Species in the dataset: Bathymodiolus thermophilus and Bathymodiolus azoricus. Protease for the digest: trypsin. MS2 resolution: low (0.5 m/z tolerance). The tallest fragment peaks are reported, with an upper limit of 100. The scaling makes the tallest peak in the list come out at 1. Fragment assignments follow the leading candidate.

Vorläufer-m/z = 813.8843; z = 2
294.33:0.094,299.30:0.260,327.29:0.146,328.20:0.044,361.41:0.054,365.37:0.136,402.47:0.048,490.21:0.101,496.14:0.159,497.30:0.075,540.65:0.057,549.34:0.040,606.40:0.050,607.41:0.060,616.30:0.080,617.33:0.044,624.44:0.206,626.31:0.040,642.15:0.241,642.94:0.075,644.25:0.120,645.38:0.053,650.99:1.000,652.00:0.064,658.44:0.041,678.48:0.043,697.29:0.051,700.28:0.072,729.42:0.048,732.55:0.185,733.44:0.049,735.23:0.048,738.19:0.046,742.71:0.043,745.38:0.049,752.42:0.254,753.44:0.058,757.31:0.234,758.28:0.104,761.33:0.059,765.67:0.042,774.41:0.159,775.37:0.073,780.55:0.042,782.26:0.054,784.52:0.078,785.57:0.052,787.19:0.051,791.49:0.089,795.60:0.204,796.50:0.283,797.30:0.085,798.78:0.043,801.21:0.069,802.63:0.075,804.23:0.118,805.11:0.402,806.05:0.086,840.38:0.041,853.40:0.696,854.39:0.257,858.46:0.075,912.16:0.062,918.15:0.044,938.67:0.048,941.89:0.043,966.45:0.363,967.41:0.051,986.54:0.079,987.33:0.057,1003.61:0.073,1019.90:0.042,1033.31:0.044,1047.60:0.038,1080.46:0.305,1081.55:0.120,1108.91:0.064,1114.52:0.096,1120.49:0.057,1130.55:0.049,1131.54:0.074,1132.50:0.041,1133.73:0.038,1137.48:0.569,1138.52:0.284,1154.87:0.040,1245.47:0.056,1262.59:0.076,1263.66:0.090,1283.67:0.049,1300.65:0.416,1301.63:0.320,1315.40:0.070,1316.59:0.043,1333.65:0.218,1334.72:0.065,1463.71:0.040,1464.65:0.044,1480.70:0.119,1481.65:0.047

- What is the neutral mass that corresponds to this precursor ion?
  (m/z − 1.00728) × 2 = 1625.754 Da.

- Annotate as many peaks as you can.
  294.33 = y2, 299.30 = a2, 327.29 = b2, 365.37 = y3, 490.21 = b3, 496.14 = y4, 606.40 = y5-H2O, 607.41 = y5-NH3, 624.44 = y5, 644.25 = b5-NH3, 645.38 = b5-NH3 iso1, 650.99 = y11^2, 732.55 = y12^2, 752.42 = y6, 753.44 = y6 iso1, 757.31 = b6-NH3, 758.28 = b6-NH3 iso1, 774.41 = b6, 775.37 = b6 iso1, 805.11 = p-H2O^2, 853.40 = y7, 854.39 = y7 iso1, 858.46 = b7-NH3, 966.45 = y8, 967.41 = y8 iso1, 986.54 = b8-NH3, 1003.61 = b8, 1080.46 = y9, 1081.55 = y9 iso1, 1114.52 = b9-NH3, 1120.49 = y10-NH3, 1131.54 = b9, 1132.50 = b9 iso1, 1137.48 = y10, 1138.52 = y10 iso1, 1245.47 = b10-NH3, 1262.59 = b10, 1283.67 = y11-NH3, 1300.65 = y11, 1301.63 = y11 iso1, 1333.65 = b11, 1334.72 = b11 iso1, 1480.70 = b12, 1481.65 = b12 iso1

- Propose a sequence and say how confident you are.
  YYYGNLTQQMAFK
Est. probability: 99%

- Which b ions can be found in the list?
  b2, b3, b6, b8, b9, b10, b11 and b12.